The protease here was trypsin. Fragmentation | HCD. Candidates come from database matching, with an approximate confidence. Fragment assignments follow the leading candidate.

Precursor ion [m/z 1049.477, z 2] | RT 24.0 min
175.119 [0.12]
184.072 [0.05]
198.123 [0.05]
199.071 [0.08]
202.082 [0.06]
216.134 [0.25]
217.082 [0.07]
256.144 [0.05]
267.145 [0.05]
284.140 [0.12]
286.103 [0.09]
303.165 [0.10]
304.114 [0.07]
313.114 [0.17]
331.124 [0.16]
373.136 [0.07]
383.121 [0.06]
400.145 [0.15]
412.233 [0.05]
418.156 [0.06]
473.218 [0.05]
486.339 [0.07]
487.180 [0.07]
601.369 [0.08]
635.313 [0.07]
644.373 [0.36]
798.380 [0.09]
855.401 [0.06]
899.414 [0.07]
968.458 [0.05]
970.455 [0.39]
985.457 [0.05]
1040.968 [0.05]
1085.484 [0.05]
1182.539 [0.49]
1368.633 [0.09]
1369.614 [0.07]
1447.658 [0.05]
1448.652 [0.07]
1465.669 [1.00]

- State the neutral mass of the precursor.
  Neutral mass = 2 × (m/z − 1.00728) = 2096.939 Da.

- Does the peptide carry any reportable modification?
  Yes. To be listed: carbamylation on the N-terminus.

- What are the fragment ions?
  - 175.119: y1+ +R
- 635.313: y7+
- 798.380: y8+ +Y
- 899.414: y9+ +T
- 970.455: y10+ +A
- 1085.484: y11+ +D
- 1182.539: y12+ +P
- 1465.669: y14+ +PW
- 202.082: b2+ +[Carbamyl]-AS
- 331.124: b3+ +E
- 418.156: b4+ +S
- 1447.658: y14-H2O+
- 1448.652: y14-NH3+
- 184.072: b2-H2O+
- 313.114: b3-H2O+
- 400.145: b4-H2O+
- 487.180: b5-H2O+
- 1040.968: parent-NH3++
- 198.123: internal SK-H2O
- 199.071: internal SE-H2O
- 216.134: internal SK
- 217.082: internal SE
- 256.144: internal PW-CO
- 284.140: internal PW
- 286.103: internal SES-H2O
- 303.165: internal SSK
- 304.114: internal SES
- 412.233: internal KPW

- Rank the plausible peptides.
  [Carbamyl]-ASESSKPWPDATYGTGSASR
Probability correct: 99%

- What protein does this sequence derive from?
  Thyroid hormone receptor-associated protein 3 (THRAP3, Q9Y2W1), residues 216 to 235.

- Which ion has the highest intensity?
  m/z 1465.669, ion y14+, the last 14 residues (PWPDATYGTGSASR), charge 1+.

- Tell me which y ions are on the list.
  y1, y7, y8, y9, y10, y11, y12 and y14.

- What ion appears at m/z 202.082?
  m/z 202.082 is assigned as b2+, that is, the first 2 residues (AS), charge 1+.